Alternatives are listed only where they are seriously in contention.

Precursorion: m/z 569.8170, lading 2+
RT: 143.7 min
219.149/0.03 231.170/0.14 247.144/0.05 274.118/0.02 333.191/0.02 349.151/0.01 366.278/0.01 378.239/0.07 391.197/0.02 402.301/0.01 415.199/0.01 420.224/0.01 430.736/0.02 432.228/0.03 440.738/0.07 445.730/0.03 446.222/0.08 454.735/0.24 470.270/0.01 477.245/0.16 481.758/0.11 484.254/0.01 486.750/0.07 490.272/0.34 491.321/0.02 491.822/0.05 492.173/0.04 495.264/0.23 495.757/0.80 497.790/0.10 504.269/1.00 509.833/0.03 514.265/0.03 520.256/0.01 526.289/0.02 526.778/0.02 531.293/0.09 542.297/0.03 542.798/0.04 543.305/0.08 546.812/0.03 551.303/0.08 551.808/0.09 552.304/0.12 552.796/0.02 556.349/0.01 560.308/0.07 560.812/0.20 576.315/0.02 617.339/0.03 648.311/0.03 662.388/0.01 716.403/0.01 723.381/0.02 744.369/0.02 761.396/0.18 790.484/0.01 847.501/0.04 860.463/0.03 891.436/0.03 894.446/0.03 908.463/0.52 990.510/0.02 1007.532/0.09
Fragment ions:
231.170  y2+
378.239  y3+
491.321  y4+
662.388  y6+
790.484  y7+
847.501  y8+
497.790  y9++
349.151  b4+
477.245  b5+
648.311  b7+
761.396  b8+
908.463  b9+
454.735  b9++
1007.532  b10+
504.269  b10++
274.118  b3-H2O+
744.369  b8-NH3+
891.436  b9-NH3+
445.730  b9-H2O++
446.222  b9-NH3++
990.510  b10-NH3+
495.264  b10-H2O++
495.757  b10-NH3++
560.812  precursor-H2O++
219.149  internal FV-CO
247.144  internal FV
333.191  internal FGK
420.224  internal SFGK
432.228  internal GNLF
Likeliest peptide: GSFGKGNLFVL
Posterior probability: 99%
PTMs: none
Chemical formula: C54H83N13O14
Calculated mass: 1137.6182 Da
Mass error: +1.1 ppm
Backbone bonds with an ion: 8 of 10
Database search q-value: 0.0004
From protein: Small subunit processome component 20 homolog (UTP20, O75691)
Location: 554-564
Precursor neutral mass: 1137.619 Da
Order not fixed by the main ion series: G1-S2, G6-N7

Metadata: Source organism: Homo sapiens. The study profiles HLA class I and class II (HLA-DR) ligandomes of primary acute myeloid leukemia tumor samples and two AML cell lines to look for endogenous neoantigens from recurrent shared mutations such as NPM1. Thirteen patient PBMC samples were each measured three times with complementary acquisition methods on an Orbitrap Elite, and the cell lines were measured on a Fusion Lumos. Conditions of this sample: material: peripheral blood mononuclear cells; clinical group: acute myeloid leukemia; extract: HLA-bound peptides (immunoprecipitation). The peptides were analyzed without enzymatic digestion. Precursors were fragmented using CID.